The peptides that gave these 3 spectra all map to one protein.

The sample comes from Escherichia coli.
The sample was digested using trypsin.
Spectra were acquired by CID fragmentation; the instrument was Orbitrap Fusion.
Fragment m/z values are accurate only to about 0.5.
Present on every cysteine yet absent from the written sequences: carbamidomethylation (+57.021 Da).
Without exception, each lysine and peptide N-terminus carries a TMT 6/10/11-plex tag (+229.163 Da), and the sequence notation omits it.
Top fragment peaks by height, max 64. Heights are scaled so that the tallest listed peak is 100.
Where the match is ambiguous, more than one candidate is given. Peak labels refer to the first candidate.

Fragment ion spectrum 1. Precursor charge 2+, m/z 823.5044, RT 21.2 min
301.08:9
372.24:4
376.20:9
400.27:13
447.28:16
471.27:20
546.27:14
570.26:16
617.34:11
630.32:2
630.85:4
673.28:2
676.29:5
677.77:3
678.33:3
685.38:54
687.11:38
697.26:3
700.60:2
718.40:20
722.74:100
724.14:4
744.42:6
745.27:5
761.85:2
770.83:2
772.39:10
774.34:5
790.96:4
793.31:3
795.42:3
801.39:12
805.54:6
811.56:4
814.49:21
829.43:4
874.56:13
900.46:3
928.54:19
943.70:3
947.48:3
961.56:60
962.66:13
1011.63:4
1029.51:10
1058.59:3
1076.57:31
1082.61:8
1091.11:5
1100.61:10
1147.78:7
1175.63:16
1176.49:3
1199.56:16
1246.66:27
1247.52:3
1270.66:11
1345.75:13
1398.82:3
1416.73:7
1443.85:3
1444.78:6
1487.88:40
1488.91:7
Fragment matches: 376.20 y1 +K, 447.28 y2 +A, 546.27 y3 +V, 617.34 y4 +A, 718.40 y5 +T, 874.56 y7 +GV, 961.56 y8 +S, 1076.57 y9 +D, 1175.63 y10 +V, 1246.66 y11 +A, 1345.75 y12 +V, 673.28 y12 2+, 301.08 b1 +A, 400.27 b2 +V, 471.27 b3 +A, 570.26 b4 +V, 685.38 b5 +D, 772.39 b6 +S, 829.43 b7 +G, 928.54 b8 +V, 1029.51 b9 +T, 1100.61 b10 +A, 1199.56 b11 +V, 1270.66 b12 +A, 1058.59 y9-H2O, 811.56 b7-H2O, 1011.63 b9-H2O, 1082.61 b10-H2O, 372.24 a2, 744.42 a6, 801.39 a7, 900.46 a8, 814.49 precursor-H2O 2+, 962.66 y8 isotope, 1176.49 y10 isotope, 1247.52 y11 isotope
Possible identities: {"AVAVDSGVTAVAK": "99%"}

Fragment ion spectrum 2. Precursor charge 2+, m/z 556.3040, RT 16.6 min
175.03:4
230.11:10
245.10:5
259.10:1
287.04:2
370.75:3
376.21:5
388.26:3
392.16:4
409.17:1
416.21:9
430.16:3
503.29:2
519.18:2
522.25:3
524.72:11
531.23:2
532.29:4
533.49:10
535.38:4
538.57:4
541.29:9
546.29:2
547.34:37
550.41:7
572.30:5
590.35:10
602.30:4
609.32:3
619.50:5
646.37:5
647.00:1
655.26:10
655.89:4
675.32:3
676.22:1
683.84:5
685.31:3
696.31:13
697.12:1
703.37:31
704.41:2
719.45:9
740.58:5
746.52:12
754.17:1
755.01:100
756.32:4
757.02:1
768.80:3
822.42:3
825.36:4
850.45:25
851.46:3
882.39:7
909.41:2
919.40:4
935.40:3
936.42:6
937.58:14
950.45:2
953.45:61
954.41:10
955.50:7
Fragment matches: 175.03 y1 +R, 409.17 y3 +FS, 522.25 y4 +L, 609.32 y5 +S, 696.31 y6 +S, 825.36 y7 +E, 416.21 b2 +GE, 503.29 b3 +S, 590.35 b4 +S, 703.37 b5 +L, 850.45 b6 +F, 937.58 b7 +S, 245.10 y2-NH3, 392.16 y3-NH3, 572.30 b4-H2O, 685.31 b5-H2O, 919.40 b7-H2O, 388.26 a2, 822.42 a6, 547.34 precursor-H2O 2+, 697.12 y6 isotope, 704.41 b5 isotope, 851.46 b6 isotope
Possible identities: {"GESSLFSR": "99%"}

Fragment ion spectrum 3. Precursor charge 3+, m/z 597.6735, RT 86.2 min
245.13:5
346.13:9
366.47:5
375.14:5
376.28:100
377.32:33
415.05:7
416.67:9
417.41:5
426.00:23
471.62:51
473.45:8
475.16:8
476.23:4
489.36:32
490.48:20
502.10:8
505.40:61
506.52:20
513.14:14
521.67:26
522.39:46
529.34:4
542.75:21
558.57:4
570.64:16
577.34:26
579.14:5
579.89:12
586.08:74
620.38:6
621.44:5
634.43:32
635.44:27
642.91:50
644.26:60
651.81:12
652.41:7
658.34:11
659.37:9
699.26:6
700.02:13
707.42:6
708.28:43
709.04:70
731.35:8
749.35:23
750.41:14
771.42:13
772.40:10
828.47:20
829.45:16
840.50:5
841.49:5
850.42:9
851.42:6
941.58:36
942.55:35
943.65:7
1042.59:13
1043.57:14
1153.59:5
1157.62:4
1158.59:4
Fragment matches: 376.28 y1 +K, 505.40 y2 +E, 634.43 y3 +E, 749.35 y4 +D, 375.14 y4 2+, 850.42 y5 +T, 426.00 y5 2+, 529.34 b2 +WL, 658.34 b3 +E, 771.42 b4 +L, 828.47 b5 +G, 415.05 b5 2+, 941.58 b6 +L, 471.62 b6 2+, 1042.59 b7 +T, 1157.62 b8 +D, 644.26 b9 2+ +E, 708.28 b10 2+ +E, 731.35 y4-H2O, 473.45 y6-H2O 2+, 377.32 y1 isotope, 506.52 y2 isotope, 750.41 y4 isotope, 851.42 y5 isotope
Possible identities: {"WLELGLTDEEK": "99%"}

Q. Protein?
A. DNA-directed RNA polymerase subunit beta (rpoB, P0A8V4).

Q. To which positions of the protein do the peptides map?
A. GESSLFSR (640-647), AVAVDSGVTAVAK (707-719), WLELGLTDEEK (997-1007).

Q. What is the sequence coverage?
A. 32/1342 residues (2%).